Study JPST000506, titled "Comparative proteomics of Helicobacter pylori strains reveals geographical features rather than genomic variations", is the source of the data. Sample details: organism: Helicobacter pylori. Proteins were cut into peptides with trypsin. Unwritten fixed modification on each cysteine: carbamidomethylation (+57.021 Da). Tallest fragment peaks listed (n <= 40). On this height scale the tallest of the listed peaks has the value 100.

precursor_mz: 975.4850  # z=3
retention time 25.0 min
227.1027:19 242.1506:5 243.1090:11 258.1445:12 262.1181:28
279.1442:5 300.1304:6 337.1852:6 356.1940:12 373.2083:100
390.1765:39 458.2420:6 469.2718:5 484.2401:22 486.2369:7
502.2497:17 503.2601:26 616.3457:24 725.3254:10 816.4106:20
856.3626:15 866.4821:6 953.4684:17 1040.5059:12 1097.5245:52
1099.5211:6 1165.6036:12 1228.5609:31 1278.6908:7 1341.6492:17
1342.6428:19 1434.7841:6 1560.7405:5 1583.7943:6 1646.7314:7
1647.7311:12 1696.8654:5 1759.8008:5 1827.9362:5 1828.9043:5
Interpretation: FNQLLIHNNALSSMLMGSHSNIEPEK
Estimated confidence: 0.99
Chemical formula: C126H202N36O40S2
Precursor error: +0.4 ppm
Bond coverage: 15 of 25
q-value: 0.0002
Protein match: Cytotoxin associated protein A (cagA, A0A286P179)
Protein positions: 294-319
Taxon: Helicobacter pylori
Precursor neutral mass: 2923.433 Da
Ion assignments: 373.21 y3 | 502.25 y4 | 816.41 y7 | 953.47 y8 | 1040.51 y9 | 1097.52 y10 | 1228.56 y11 | 1341.65 y12 | 1646.73 y15 | 262.12 b2 | 390.18 b3 | 503.26 b4 | 616.35 b5 | 866.48 b7 | 1165.60 b10 | 1278.69 b11 | 1583.79 b14 | 1696.87 b15 | 1827.94 b16 | 258.14 y2-H2O | 484.24 y4-H2O | 486.24 b4-NH3 | 227.10 EP internal | 242.15 QL internal | 243.11 NQ internal | 300.13 NNA internal | 356.19 NQL internal | 469.27 NQLL internal | 1342.64 y12 isotope | 1647.73 y15 isotope